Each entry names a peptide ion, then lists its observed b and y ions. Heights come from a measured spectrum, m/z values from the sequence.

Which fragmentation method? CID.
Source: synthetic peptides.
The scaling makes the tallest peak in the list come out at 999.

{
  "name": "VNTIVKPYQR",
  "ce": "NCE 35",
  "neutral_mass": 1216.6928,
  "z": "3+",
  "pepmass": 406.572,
  "peaks": {"152.092": [1, "y2 2+"], "175.119": [7, "y1"], "214.119": [166, "b2"], "233.624": [3, "y3 2+"], "282.150": [44, "y4 2+"], "303.178": [4, "y2"], "315.166": [49, "b3"], "328.211": [10, "b6 2+"], "346.198": [33, "y5 2+"], "376.737": [8, "b7 2+"], "395.732": [999, "y6 2+"], "428.250": [14, "b4"], "452.274": [168, "y7 2+"], "458.269": [1, "b8 2+"], "466.241": [10, "y3"], "502.798": [549, "y8 2+"], "522.298": [4, "b9 2+"], "527.319": [8, "b5"], "559.819": [205, "y9 2+"], "563.294": [62, "y4"], "655.414": [3, "b6"], "691.389": [5, "y5"], "790.457": [3, "y6"], "903.541": [1, "y7"], "915.530": [1, "b8"]}
}

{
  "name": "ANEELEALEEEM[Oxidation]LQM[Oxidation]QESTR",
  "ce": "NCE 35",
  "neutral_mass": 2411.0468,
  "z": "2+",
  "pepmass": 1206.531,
  "peaks": {"363.199": [116, "y3"], "444.173": [11, "b4"], "492.241": [186, "y4"], "557.257": [54, "b5"], "620.300": [325, "y5"], "642.782": [1, "y10 2+"], "686.299": [93, "b6"], "707.303": [5, "y11 2+"], "757.336": [145, "b7"], "767.335": [786, "y6"], "863.885": [6, "y14 2+"], "870.420": [269, "b8"], "895.394": [708, "y7"], "928.406": [41, "y15 2+"], "984.948": [69, "y16 2+"], "999.463": [297, "b9"], "1008.478": [483, "y8"], "1049.469": [60, "y17 2+"], "1113.991": [38, "y18 2+"], "1128.505": [258, "b10"], "1155.513": [625, "y9"], "1171.012": [25, "y19 2+"], "1257.548": [273, "b11"], "1284.556": [586, "y10"], "1404.583": [310, "b12"], "1413.599": [831, "y11"], "1517.668": [457, "b13"], "1542.641": [999, "y12"], "1645.726": [490, "b14"], "1655.725": [449, "y13"], "1726.762": [415, "y14"], "1792.762": [306, "b15"], "1855.805": [157, "y15"], "1920.820": [251, "b16"], "1968.889": [30, "y16"]}
}

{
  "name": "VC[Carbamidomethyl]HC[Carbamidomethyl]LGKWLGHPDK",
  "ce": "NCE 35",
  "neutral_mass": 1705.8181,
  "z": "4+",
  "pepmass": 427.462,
  "peaks": {"131.574": [2, "y2 2+"], "147.113": [42, "y1"], "166.089": [2, "y4 3+"], "180.100": [40, "y3 2+"], "185.096": [10, "y5 3+"], "199.086": [5, "b3 2+"], "248.629": [17, "y4 2+"], "260.106": [96, "b2"], "262.140": [19, "y2"], "277.140": [13, "y5 2+"], "279.102": [11, "b4 2+"], "285.804": [2, "b7 3+"], "327.515": [8, "y8 3+"], "333.682": [17, "y6 2+"], "335.644": [11, "b5 2+"], "346.522": [22, "y9 3+"], "359.193": [211, "y3"], "364.154": [3, "b6 2+"], "384.217": [32, "y10 3+"], "385.525": [13, "b9 3+"], "397.165": [29, "b3"], "437.561": [61, "y11 3+"], "450.218": [225, "b11 3+"], "482.569": [15, "b12 3+"], "483.247": [999, "y12 3+"], "490.769": [17, "y8 2+"], "496.251": [17, "y4"], "519.280": [102, "y9 2+"], "520.911": [335, "b13 3+"], "521.242": [335, "b8 2+"], "553.273": [75, "y5"], "557.196": [14, "b4"], "575.822": [51, "y10 2+"], "577.784": [14, "b9 2+"], "606.294": [53, "b10 2+"], "655.837": [86, "y11 2+"], "666.357": [40, "y6"], "670.280": [18, "b5"], "674.824": [57, "b11 2+"], "727.301": [16, "b6"], "852.436": [21, "y7"], "855.396": [6, "b7"]}
}

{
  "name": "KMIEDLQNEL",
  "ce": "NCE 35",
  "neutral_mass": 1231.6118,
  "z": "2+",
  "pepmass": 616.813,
  "peaks": {"260.143": [15, "b2"], "261.145": [17, "y2"], "309.152": [1, "b5 2+"], "373.227": [102, "b3"], "375.187": [100, "y3"], "429.723": [7, "b7 2+"], "486.745": [133, "b8 2+"], "502.269": [130, "b4"], "503.246": [129, "y4"], "551.266": [999, "b9 2+"], "616.330": [1, "y5"], "617.296": [2, "b5"], "730.380": [203, "b6"], "731.357": [105, "y6"], "858.439": [328, "b7"], "860.400": [84, "y7"], "972.482": [116, "b8"], "973.484": [86, "y8"], "1101.525": [80, "b9"], "1104.524": [3, "y9"]}
}

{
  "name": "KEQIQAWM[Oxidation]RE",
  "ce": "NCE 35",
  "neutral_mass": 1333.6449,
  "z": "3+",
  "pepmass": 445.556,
  "peaks": {"148.060": [97, "y1"], "193.605": [2, "b3 2+"], "226.102": [14, "y3 2+"], "250.147": [21, "b4 2+"], "258.145": [32, "b2"], "304.162": [32, "y2"], "314.177": [196, "b5 2+"], "319.142": [153, "y4 2+"], "349.695": [161, "b6 2+"], "354.660": [150, "y5 2+"], "386.203": [61, "b3"], "418.690": [112, "y6 2+"], "442.735": [1, "b7 2+"], "451.197": [81, "y3"], "475.232": [42, "y7 2+"], "499.287": [182, "b4"], "516.253": [82, "b8 2+"], "539.261": [79, "y8 2+"], "594.303": [340, "b9 2+"], "603.782": [999, "y9 2+"], "627.346": [96, "b5"], "637.276": [210, "y4"], "698.383": [86, "b6"], "708.313": [268, "y5"], "836.372": [3, "y6"], "884.462": [3, "b7"], "1077.515": [1, "y8"]}
}

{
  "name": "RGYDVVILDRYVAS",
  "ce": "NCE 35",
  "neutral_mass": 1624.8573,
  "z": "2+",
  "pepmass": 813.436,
  "peaks": {"276.155": [7, "y3"], "377.193": [21, "b3"], "402.224": [10, "b7 2+"], "412.219": [3, "y7 2+"], "439.219": [13, "y4"], "458.766": [6, "b8 2+"], "492.220": [759, "b4"], "516.280": [11, "b9 2+"], "518.295": [7, "y9 2+"], "567.830": [12, "y10 2+"], "591.289": [61, "b5"], "594.330": [186, "b10 2+"], "595.320": [632, "y5"], "625.343": [22, "y11 2+"], "675.862": [114, "b11 2+"], "690.357": [161, "b6"], "710.347": [59, "y6"], "725.396": [201, "b12 2+"], "735.385": [41, "y13 2+"], "760.915": [770, "b13 2+"], "803.441": [102, "b7"], "823.431": [33, "y7"], "916.525": [111, "b8"], "936.515": [70, "y8"], "1031.552": [733, "b9"], "1035.583": [89, "y9"], "1134.652": [999, "y10"], "1187.653": [3, "b10"], "1249.679": [31, "y11"], "1350.716": [1, "b11"], "1412.742": [13, "y12"], "1449.785": [2, "b12"], "1469.763": [55, "y13"]}
}

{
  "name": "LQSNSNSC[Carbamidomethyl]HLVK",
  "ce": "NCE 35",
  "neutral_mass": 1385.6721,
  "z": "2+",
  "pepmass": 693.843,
  "peaks": {"242.150": [203, "b2"], "246.181": [52, "y2"], "329.182": [75, "b3"], "359.265": [80, "y3"], "372.197": [8, "y6 2+"], "443.225": [36, "b4"], "472.735": [42, "y8 2+"], "496.324": [152, "y4"], "514.714": [17, "b9 2+"], "529.756": [65, "y9 2+"], "530.257": [65, "b5"], "571.256": [54, "b10 2+"], "573.272": [764, "y10 2+"], "620.791": [133, "b11 2+"], "637.301": [181, "y11 2+"], "644.300": [112, "b6"], "656.355": [120, "y5"], "731.332": [14, "b7"], "743.387": [178, "y6"], "857.430": [214, "y7"], "891.362": [39, "b8"], "944.462": [226, "y8"], "1028.421": [120, "b9"], "1058.505": [217, "y9"], "1141.505": [187, "b10"], "1145.537": [999, "y10"], "1240.574": [333, "b11"], "1273.595": [4, "y11"]}
}

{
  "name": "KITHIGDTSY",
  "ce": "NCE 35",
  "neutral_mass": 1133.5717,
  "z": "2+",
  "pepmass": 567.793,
  "peaks": {"182.081": [127, "y1"], "242.186": [45, "b2"], "269.113": [232, "y2"], "297.192": [12, "b5 2+"], "343.234": [230, "b3"], "370.161": [113, "y3"], "383.216": [62, "b7 2+"], "396.680": [3, "y7 2+"], "433.740": [165, "b8 2+"], "447.204": [22, "y8 2+"], "477.256": [999, "b9 2+"], "480.293": [380, "b4"], "485.188": [30, "y4"], "503.746": [7, "y9 2+"], "542.209": [172, "y5"], "593.377": [875, "b5"], "650.398": [100, "b6"], "655.293": [301, "y6"], "765.425": [478, "b7"], "792.352": [262, "y7"], "866.473": [309, "b8"], "893.400": [346, "y8"], "953.505": [244, "b9"], "1006.484": [236, "y9"]}
}

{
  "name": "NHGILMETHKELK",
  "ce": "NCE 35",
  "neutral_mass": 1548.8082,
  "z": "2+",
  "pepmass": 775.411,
  "peaks": {"252.109": [231, "b2"], "260.197": [120, "y2"], "309.131": [165, "b3"], "378.224": [11, "y6 2+"], "389.239": [108, "y3"], "398.195": [26, "b7 2+"], "422.215": [229, "b4"], "448.718": [11, "b8 2+"], "508.266": [54, "y8 2+"], "517.248": [188, "b9 2+"], "517.334": [188, "y4"], "535.299": [228, "b5"], "564.808": [60, "y9 2+"], "581.295": [69, "b10 2+"], "621.350": [32, "y10 2+"], "645.817": [386, "b11 2+"], "649.860": [146, "y11 2+"], "654.393": [149, "y5"], "666.339": [298, "b6"], "702.359": [999, "b12 2+"], "718.390": [331, "y12 2+"], "755.441": [260, "y6"], "795.382": [119, "b7"], "884.484": [252, "y7"], "896.429": [71, "b8"], "1015.524": [459, "y8"], "1033.488": [114, "b9"], "1128.608": [687, "y9"], "1161.583": [188, "b10"], "1241.692": [172, "y10"], "1290.626": [152, "b11"], "1298.714": [574, "y11"], "1403.710": [32, "b12"]}
}

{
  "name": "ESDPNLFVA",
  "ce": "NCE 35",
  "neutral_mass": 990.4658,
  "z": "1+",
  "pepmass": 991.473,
  "peaks": {"332.109": [1, "b3"], "336.192": [1, "y3"], "429.162": [1, "b4"], "449.276": [1, "y4"], "543.205": [16, "b5"], "563.319": [1, "y5"], "656.289": [160, "b6"], "660.372": [100, "y6"], "775.398": [32, "y7"], "803.357": [593, "b7"], "862.430": [1, "y8"], "902.425": [999, "b8"]}
}

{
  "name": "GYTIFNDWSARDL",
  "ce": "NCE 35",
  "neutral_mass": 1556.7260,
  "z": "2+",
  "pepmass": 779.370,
  "peaks": {"221.092": [5, "b2"], "247.129": [52, "y2"], "322.140": [155, "b3"], "374.193": [2, "y6 2+"], "403.230": [271, "y3"], "431.706": [2, "y7 2+"], "435.224": [91, "b4"], "474.267": [256, "y4"], "561.299": [625, "y5"], "562.262": [166, "y9 2+"], "582.292": [111, "b5"], "618.804": [75, "y10 2+"], "656.309": [372, "b11 2+"], "669.328": [264, "y11 2+"], "696.335": [111, "b6"], "713.823": [720, "b12 2+"], "747.378": [412, "y6"], "811.362": [99, "b7"], "862.405": [344, "y7"], "976.448": [681, "y8"], "997.441": [194, "b8"], "1084.473": [96, "b9"], "1123.517": [999, "y9"], "1155.510": [106, "b10"], "1236.601": [178, "y10"], "1311.612": [205, "b11"], "1337.648": [52, "y11"], "1426.639": [16, "b12"]}
}

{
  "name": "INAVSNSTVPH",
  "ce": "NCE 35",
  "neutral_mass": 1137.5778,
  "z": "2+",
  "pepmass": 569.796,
  "peaks": {"228.134": [244, "b2"], "253.130": [296, "y2"], "299.171": [356, "b3"], "352.198": [172, "y3"], "371.180": [37, "y7 2+"], "398.240": [222, "b4"], "420.714": [8, "y8 2+"], "453.246": [81, "y4"], "456.233": [42, "y9 2+"], "485.272": [47, "b5"], "513.254": [97, "y10 2+"], "540.278": [277, "y5"], "599.315": [56, "b6"], "654.321": [193, "y6"], "686.347": [24, "b7"], "741.353": [999, "y7"], "787.394": [89, "b8"], "840.421": [336, "y8"], "886.463": [97, "b9"], "911.458": [401, "y9"], "983.516": [19, "b10"], "1025.501": [37, "y10"]}
}